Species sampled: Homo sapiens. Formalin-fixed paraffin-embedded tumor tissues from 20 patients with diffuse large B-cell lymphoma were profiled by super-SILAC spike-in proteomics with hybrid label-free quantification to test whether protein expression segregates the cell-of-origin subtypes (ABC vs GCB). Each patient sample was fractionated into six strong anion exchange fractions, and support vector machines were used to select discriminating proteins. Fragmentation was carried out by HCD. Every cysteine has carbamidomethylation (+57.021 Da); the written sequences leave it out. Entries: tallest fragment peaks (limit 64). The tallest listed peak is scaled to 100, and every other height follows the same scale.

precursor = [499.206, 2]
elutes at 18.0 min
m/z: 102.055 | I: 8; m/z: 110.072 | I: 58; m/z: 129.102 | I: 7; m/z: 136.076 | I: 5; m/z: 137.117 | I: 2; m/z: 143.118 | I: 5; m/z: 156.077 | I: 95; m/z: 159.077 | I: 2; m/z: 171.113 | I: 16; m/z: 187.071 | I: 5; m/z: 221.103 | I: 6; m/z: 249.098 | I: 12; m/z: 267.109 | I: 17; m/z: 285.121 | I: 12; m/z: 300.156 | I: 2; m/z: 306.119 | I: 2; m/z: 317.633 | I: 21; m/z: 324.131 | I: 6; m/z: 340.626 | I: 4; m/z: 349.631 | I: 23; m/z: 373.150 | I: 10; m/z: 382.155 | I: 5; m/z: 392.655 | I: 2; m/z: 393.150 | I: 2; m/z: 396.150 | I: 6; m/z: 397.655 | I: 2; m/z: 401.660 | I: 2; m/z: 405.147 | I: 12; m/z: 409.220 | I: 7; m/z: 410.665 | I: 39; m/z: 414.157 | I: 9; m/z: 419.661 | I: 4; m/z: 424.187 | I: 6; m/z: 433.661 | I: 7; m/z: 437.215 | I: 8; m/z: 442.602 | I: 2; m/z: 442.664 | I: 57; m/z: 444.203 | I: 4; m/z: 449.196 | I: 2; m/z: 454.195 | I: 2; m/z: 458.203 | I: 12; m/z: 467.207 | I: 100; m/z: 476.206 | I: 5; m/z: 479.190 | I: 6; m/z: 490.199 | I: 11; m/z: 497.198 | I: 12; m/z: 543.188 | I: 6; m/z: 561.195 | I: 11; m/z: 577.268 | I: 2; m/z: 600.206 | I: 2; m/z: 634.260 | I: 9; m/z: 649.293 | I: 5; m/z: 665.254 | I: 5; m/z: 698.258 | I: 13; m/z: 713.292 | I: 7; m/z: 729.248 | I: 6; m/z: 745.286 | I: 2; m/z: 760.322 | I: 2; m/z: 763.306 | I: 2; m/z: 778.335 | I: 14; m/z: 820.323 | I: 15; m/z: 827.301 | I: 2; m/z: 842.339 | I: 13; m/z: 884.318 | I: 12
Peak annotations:
m/z 156.077: y_1+ +H
m/z 285.121: y_2+ +E
m/z 414.157: y_3+ +E
m/z 561.195: y_4+ +M[+15.9949]
m/z 698.258: y_5+ +H
m/z 349.631: y_5++
m/z 827.301: y_6+ +E
m/z 884.318: y_7+ +G
m/z 442.664: y_7++
m/z 171.113: b_2+ +IG
m/z 300.156: b_3+ +E
m/z 437.215: b_4+ +H
m/z 713.292: b_6+ +M[+15.9949]E
m/z 842.339: b_7+ +E
m/z 267.109: y_2-H2O+
m/z 396.150: y_3-H2O+
m/z 497.198: y_4-CH4SO+
m/z 543.188: y_4-H2O+
m/z 634.260: y_5-CH4SO+
m/z 317.633: y_5-CH4SO++
m/z 340.626: y_5-H2O++
m/z 763.306: y_6-CH4SO+
m/z 405.147: y_6-H2O++
m/z 820.323: y_7-CH4SO+
m/z 410.665: y_7-CH4SO++
m/z 433.661: y_7-H2O++
m/z 649.293: b_6-CH4SO+
m/z 778.335: b_7-CH4SO+
m/z 143.118: a_2+
m/z 409.220: a_4+
m/z 467.207: precursor-CH4SO++
m/z 490.199: precursor-H2O++
m/z 159.077: internal GE-CO
m/z 187.071: internal GE
m/z 306.119: internal GEH-H2O
m/z 324.131: internal GEH
m/z 102.055: imm(E)
m/z 110.072: imm(H)
Ranking: {"IGEHM[+15.9949]EEH": "99%"}
Formula: C40H60N12O16S
Monoisotopic mass: 996.3971 Da
Explained intensity: 85%
Backbone bonds with an ion: 7 of 7
Observed mass: 996.397 Da
Order not shown by the fragments: none